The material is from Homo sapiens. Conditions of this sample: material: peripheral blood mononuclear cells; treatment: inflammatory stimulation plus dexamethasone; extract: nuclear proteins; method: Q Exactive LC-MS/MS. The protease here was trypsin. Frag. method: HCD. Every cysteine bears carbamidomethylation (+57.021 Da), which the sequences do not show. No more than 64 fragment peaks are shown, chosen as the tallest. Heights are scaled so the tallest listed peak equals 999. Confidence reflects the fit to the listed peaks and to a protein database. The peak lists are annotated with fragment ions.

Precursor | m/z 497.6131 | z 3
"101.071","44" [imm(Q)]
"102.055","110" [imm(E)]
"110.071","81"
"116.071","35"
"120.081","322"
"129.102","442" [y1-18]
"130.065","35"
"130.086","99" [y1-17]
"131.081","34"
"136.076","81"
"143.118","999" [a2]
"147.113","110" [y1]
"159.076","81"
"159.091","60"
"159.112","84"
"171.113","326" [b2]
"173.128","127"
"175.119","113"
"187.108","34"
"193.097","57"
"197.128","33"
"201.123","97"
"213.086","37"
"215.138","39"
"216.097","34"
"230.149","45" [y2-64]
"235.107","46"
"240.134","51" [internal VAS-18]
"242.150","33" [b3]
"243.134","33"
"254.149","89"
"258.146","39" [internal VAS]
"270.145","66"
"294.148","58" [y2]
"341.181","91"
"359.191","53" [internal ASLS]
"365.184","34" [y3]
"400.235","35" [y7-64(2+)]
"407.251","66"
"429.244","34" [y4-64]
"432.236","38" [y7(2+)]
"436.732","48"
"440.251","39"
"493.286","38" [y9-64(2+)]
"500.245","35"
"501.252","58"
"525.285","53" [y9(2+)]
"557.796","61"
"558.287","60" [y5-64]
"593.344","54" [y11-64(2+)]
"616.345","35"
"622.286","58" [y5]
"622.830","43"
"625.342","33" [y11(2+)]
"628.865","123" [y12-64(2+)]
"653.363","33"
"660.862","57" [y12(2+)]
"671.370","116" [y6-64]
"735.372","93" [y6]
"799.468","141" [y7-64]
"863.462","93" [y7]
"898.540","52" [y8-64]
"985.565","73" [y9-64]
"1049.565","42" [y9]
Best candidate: AVASLSVKLEQAM[Oxidation]K
Assignment confidence: 99%
Elemental formula: C64H115N17O21S
Matched intensity: 63%
Backbone bonds with an ion: 9 of 13
From protein: Nucleoprotein TPR (TPR, P12270)
Residues whose order the peaks leave open: A1-V2, S4-L5, S6-V7, E10-Q11